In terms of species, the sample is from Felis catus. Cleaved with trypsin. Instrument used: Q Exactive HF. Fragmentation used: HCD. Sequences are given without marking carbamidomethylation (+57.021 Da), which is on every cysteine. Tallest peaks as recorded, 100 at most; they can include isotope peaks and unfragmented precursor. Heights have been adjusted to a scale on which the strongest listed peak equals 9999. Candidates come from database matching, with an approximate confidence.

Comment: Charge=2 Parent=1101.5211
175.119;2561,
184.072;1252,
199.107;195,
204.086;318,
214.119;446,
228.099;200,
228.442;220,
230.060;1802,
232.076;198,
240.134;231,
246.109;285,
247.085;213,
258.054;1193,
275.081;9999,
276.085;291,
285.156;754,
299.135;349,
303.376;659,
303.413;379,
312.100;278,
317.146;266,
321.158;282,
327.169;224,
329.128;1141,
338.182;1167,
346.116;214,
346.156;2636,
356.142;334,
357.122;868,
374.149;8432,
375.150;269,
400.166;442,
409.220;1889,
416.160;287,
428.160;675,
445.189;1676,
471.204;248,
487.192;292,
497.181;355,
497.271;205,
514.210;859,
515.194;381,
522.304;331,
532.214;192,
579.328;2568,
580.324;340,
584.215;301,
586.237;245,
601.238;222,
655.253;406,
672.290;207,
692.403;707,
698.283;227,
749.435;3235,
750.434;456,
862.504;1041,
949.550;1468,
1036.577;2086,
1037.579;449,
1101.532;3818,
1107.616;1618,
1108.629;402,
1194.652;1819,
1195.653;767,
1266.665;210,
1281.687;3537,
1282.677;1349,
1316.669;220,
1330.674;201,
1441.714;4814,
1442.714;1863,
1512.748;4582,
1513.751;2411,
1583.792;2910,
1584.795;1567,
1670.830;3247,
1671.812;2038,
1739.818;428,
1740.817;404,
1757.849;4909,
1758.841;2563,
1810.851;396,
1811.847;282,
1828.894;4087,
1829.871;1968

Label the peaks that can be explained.
y1 +R = 175.119; y2 +Y = 338.182; y3 +A = 409.220; y4 +L = 522.304; y5 +G = 579.328; y6 +L = 692.403; y7 +G = 749.435; y9 +SL = 949.550; y10 +S = 1036.577; y11 +A = 1107.616; y12 +S = 1194.652; y13 +S = 1281.687; y14 +C = 1441.714; y15 +A = 1512.748; y16 +A = 1583.792; y17 +S = 1670.830; y18 +S = 1757.849; y19 +A = 1828.894; b2 +CN = 275.081; b3 +V = 374.149; b4 +A = 445.189; b5 +S = 532.214; y2-17 = 321.158; b2-17 = 258.054; b3-18 = 356.142; b3-17 = 357.122; b4-17 = 428.160; b5-18 = 514.210; b5-17 = 515.194; b6-18 = 601.238; a2 = 247.085; a3 = 346.156; internal-NV = 214.119; internal-ASS-18 = 228.099; internal-AC = 232.076; internal-ASS = 246.109; internal-NVA = 285.156; internal-ASSA = 317.146; b2 M+1 = 276.085; b3 M+1 = 375.150; y7 M+1 = 750.434; y10 M+1 = 1037.579; y11 M+1 = 1108.629; y12 M+1 = 1195.653; y14 M+1 = 1442.714; y15 M+1 = 1513.751; y16 M+1 = 1584.795; y18 M+1 = 1758.841

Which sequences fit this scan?
CNVASSAACSSASSLGLGLAYR
Chance of being right: 0.99

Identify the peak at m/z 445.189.
The m/z 445.189 peak is b4, meaning the first 4 residues (CNVA), charge 1+.

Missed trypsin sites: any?
None present.

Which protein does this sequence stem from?
IF rod domain-containing protein (INA, A0ABI7W069), residues 45 to 66.

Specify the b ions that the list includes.
b2, b3, b4 and b5.